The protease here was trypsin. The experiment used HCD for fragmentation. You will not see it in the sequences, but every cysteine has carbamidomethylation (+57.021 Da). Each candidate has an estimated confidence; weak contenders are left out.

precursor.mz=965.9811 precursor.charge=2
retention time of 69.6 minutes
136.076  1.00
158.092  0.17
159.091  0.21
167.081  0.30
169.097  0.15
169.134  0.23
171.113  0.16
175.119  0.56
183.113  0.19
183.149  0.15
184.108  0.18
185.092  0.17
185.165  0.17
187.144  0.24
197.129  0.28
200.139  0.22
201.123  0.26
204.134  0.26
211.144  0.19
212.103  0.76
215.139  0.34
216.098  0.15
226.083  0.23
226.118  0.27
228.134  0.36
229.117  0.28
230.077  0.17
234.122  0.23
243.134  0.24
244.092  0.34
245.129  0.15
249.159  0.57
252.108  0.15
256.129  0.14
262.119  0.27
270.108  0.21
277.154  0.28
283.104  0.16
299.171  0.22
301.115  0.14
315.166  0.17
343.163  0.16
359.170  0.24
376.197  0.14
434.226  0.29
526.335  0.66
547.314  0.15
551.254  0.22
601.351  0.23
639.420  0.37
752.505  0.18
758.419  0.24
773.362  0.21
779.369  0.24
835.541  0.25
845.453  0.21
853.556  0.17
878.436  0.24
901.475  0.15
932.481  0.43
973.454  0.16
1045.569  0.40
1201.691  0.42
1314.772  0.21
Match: YLENFVQASFNALTEGK
How sure: 35%
Measured neutral mass: 1929.948 Da
Annotated peaks:
ion	m/z
y2	204.134
y4	434.226
y5	547.314
b2	277.154
y3-H2O	315.166
a2	249.159
immonium Y	136.076